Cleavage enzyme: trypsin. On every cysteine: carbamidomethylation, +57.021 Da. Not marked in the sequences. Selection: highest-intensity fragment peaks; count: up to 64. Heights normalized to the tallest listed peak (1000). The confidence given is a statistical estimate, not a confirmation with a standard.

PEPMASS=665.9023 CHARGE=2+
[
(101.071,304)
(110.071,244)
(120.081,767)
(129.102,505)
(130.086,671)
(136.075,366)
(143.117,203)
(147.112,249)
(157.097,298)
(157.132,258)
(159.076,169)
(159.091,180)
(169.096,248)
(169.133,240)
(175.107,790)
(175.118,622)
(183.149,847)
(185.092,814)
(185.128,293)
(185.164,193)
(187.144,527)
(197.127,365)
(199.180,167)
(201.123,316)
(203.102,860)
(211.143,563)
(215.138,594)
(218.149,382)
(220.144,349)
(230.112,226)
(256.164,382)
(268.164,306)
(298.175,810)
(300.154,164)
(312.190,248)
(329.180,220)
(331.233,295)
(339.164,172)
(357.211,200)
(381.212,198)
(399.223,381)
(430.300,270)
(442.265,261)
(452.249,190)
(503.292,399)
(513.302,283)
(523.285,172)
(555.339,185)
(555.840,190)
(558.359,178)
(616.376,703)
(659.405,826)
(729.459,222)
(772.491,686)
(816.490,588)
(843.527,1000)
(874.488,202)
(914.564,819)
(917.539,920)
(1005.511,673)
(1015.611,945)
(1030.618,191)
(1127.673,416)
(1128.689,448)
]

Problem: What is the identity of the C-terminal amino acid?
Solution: Residue: lysine (K).

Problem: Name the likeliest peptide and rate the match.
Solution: TTLTAAITQVLAK
How sure: confident
Alternative assignments: none

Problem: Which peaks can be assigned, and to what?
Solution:
147.112 y1 +K
218.149 y2 +A
331.233 y3 +L
430.300 y4 +V
558.359 y5 +Q
659.405 y6 +T
772.491 y7 +I
843.527 y8 +A
914.564 y9 +A
1015.611 y10 +T
1128.689 y11 +L
203.102 b2 +TT
129.102 y1-H2O
130.086 y1-NH3
201.123 y2-NH3
555.840 y11-H2O 2+
185.092 b2-H2O
298.175 b3-H2O
399.223 b4-H2O
175.107 a2
157.132 int(AI-CO)
185.128 int(AI)
187.144 int(TL-CO)
197.127 int(TL-H2O)
215.138 int(TL)
230.112 int(TQ)
256.164 int(AAI)
329.180 int(TQV)
357.211 int(LTAA)
442.265 int(ITQV)
101.071 imm. Q